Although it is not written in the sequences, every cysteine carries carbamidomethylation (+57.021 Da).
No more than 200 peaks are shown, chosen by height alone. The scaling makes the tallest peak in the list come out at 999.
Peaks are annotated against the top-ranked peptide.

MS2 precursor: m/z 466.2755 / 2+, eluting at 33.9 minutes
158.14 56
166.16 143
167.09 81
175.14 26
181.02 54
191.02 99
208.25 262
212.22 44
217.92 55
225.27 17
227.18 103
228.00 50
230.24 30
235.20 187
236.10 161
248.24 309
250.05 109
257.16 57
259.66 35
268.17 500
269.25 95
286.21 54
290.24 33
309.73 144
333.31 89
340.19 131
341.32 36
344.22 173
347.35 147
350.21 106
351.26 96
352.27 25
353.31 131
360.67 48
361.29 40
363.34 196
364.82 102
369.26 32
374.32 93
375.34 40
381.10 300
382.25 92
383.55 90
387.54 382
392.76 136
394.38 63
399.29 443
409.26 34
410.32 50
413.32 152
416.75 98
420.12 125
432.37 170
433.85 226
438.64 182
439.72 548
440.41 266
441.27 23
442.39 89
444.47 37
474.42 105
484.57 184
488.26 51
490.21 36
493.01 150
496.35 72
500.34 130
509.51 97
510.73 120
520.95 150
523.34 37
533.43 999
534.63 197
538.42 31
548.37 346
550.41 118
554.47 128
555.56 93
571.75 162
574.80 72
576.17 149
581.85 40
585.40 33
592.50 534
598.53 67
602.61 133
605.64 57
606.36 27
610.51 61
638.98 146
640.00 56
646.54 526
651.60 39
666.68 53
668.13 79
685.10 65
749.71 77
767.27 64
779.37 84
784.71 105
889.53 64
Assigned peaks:
248.24: y2
361.29: y3
432.37: y4
533.43: y5
646.54: y6
158.14: b1
286.21: b2
399.29: b3
500.34: b4
230.24: y2-H2O
268.17: b2-H2O
534.63: y5 M+1
Plausible peptides:
#1 [+27.9949]-EKLTALTK | 0.85
Modifications: formylation on the N-terminus
Chemical formula: C41H74N10O14
Calculated mass: 930.5386 Da
Mass error: -2.3 ppm
Explained intensity: 26%
Backbone bonds with an ion: 6 of 7
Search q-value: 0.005
Measured neutral mass: 930.536 Da
Stretches of unproven order: T7-K8

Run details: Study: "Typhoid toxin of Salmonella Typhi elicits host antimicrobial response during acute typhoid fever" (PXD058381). Origin (species): Homo sapiens. Proteins were proteolysed with trypsin. Fragment spectra were generated by CID and measured on LTQ Orbitrap Elite. Fragments were measured at unit resolution, so match them within 0.5 m/z.